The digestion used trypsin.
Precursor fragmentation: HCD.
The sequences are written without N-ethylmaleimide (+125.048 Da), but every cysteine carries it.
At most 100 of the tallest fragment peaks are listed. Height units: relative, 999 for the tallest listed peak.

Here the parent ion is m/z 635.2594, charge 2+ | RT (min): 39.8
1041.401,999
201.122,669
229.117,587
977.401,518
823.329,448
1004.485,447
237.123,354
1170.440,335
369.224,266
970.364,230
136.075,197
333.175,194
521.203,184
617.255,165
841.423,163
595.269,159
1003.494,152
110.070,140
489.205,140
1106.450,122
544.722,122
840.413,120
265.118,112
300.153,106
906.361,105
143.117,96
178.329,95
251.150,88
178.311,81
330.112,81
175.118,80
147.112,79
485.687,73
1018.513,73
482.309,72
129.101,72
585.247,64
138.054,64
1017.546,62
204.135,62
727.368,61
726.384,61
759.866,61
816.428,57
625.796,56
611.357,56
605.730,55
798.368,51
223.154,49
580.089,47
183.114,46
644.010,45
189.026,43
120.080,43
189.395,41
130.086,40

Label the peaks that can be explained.
147.11 = y1; 333.18 = y3; 595.27 = y5; 823.33 = y6; 970.36 = y7; 485.69 = y7²⁺; 1041.40 = y8; 521.20 = y8²⁺; 1170.44 = y9; 229.12 = b2; 300.15 = b3; 129.10 = y1-H2O; 130.09 = y1-NH3; 906.36 = y7-CH4SO; 977.40 = y8-CH4SO; 489.21 = y8-CH4SO²⁺; 201.12 = a2; 120.08 = imm F

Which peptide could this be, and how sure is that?
- VEAM(+15.99)CFDGEK (confident)

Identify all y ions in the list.
y1, y3, y5, y6, y7, y8 and y9.

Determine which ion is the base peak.
m/z 1041.401 is due to y8, that is, the last 8 residues (AMCFDGEK), charge 1+.

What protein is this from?
Eukaryotic translation initiation factor 1A (RHTO0S_01e07426g, A0A061ADZ8, Rhodotorula toruloides), residues 47 to 56; the same sequence is also encoded elsewhere (other genes: 3).